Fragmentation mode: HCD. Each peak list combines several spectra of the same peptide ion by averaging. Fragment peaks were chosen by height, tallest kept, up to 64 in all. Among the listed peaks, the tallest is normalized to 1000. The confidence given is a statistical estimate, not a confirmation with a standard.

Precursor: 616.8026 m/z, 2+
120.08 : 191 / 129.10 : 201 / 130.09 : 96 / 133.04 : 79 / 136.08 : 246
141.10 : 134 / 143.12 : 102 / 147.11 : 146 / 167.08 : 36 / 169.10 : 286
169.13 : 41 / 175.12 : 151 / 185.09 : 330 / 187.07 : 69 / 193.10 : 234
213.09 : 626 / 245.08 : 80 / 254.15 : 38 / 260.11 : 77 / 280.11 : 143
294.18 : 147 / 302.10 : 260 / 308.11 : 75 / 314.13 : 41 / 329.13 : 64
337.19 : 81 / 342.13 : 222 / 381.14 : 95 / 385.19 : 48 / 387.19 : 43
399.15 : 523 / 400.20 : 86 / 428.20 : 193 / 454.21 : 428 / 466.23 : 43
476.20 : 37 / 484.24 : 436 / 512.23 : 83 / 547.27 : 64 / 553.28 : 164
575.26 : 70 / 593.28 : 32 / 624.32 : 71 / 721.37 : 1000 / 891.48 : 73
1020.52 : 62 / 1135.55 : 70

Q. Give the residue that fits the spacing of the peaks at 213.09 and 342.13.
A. The spacing of 129.04 matches glutamate (E), whose residue mass is 129.04.

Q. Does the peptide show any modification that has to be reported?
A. Yes. What should be reported: carbamidomethylation on C9.

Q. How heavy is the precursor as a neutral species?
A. That works out to 1231.591 Da: (m/z − 1.00728) × 2.

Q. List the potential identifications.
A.
- PDEGIPAVC(cam)FK	99%

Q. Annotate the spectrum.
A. {"imm F": 120.08, "y1-18": 129.10, "y1-17": 130.09, "imm C(cam)": 133.04, "int PA-28": 141.10, "y1": 147.11, "int PA": 169.10, "a2": 185.09, "int EG": 187.07, "b2": 213.09, "int DE": 245.08, "int VC(cam)": 260.11, "int C(cam)F-28": 280.11, "y2": 294.18, "int DEG": 302.10, "int C(cam)F": 308.11, "a3": 314.13, "b3": 342.13, "b4-18": 381.14, "b4": 399.15, "int PAVC(cam)": 428.20, "y3": 454.21, "a5": 484.24, "b5": 512.23, "y4": 553.28, "int PAVC(cam)F": 575.26, "y5": 624.32, "y6": 721.37, "y8": 891.48, "y9": 1020.52, "y10": 1135.55}

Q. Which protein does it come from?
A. Glutamate decarboxylase alpha (gadA, P69908), residues 371 to 381 (not unique: other genes encoding it, 1).

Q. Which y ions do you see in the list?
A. y1, y2, y3, y4, y5, y6, y8, y9 and y10.